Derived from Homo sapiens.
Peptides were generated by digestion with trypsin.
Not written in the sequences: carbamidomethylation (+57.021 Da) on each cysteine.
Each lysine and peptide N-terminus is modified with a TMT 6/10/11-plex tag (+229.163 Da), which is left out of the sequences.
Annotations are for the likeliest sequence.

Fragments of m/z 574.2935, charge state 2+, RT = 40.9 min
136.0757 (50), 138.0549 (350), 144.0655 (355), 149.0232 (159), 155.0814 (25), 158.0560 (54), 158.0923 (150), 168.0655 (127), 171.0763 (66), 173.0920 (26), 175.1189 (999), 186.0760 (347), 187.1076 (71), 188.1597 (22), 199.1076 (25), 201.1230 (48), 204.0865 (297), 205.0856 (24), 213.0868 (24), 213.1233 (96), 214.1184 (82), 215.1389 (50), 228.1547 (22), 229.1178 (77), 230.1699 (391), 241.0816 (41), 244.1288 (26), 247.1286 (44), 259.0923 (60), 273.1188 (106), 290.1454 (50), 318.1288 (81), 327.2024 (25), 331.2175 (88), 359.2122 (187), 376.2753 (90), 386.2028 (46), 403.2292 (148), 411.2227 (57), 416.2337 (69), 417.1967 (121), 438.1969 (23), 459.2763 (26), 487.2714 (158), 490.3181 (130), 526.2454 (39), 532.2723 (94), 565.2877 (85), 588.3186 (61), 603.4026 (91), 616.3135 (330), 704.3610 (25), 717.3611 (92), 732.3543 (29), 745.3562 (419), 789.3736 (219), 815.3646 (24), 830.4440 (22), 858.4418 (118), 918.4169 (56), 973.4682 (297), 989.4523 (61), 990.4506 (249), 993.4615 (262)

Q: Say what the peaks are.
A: y1 = 175.1189, y2 = 290.1454, y3 = 403.2292, y4 = 532.2723, y6 = 732.3543, y7 = 789.3736, b1 = 359.2122, b2 = 416.2337, b3 = 487.2714, b4 = 616.3135, b5 = 745.3562, b6 = 858.4418, b7 = 973.4682, y1-NH3 = 158.0923, y2-NH3 = 273.1188, y3-NH3 = 386.2028, a1 = 331.2175, a3 = 459.2763, a4 = 588.3186, a5 = 717.3611, a6 = 830.4440, precursor-H2O++ = 565.2877, int ID-CO = 201.1230, int ID = 229.1178, int EE-H2O = 241.0816, int EE = 259.0923, whole tag = 230.1699

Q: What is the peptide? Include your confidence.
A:
1. EGAEEIDR [confident, 99%]

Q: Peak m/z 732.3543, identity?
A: Peak m/z 732.3543 -> y6: the last 6 residues (AEEIDR), charge 1+.

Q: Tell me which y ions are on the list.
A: y1, y2, y3, y4, y6 and y7.

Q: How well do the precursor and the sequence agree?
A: Taking 574.2933 as the calculated m/z, the error equals +0.4 ppm.